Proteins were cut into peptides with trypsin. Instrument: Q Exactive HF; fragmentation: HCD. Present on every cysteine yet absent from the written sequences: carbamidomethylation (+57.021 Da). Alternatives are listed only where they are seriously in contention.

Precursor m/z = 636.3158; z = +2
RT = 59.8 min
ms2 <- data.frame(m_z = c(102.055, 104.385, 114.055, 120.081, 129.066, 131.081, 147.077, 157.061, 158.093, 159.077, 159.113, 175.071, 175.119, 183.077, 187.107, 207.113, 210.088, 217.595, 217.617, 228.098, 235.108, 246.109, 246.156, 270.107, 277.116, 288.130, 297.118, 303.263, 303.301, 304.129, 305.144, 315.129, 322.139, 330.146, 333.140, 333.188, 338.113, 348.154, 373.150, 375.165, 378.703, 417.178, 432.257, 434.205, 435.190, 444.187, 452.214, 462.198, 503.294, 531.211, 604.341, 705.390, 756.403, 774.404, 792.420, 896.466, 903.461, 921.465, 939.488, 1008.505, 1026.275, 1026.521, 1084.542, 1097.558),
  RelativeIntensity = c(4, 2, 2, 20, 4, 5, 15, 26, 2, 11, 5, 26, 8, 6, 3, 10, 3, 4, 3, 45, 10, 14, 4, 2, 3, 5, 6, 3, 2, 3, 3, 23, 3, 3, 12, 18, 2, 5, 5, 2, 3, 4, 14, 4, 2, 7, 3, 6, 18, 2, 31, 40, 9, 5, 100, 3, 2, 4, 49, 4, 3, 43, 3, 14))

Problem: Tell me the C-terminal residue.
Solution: R (arginine).

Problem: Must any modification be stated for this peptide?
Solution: No, there is none to report.

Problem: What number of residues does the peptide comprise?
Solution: 13 amino acid residues.

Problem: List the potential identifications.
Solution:
  SSASFSTTAVSAR - 0.99

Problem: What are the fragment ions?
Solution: 792.420: y8; 939.488: y9; 228.098: b3-H2O; 1026.521: y10; 705.390: y7; 604.341: y6; 157.061: b2-H2O; 175.071: b2; 315.129: b4-H2O; 120.081: immonium F; 333.188: y3; 503.294: y5; 147.077: a2; 1097.558: y11; 432.257: y4; 246.109: b3; 333.140: b4; 159.077: int(SA); 207.113: int(SF-CO); 235.108: int(SF); 175.119: y1; 462.198: b5-H2O; 131.081: int(SA-CO); 159.113: int(VS-CO); 774.404: y8-H2O; 1008.505: y10-H2O; 246.156: y2; 304.129: int(SFS-H2O); 305.144: a4; 187.107: int(VS); 322.139: int(SFS); 158.093: y1-NH3

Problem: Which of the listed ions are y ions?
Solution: y1, y2, y3, y4, y5, y6, y7, y8, y9, y10 and y11.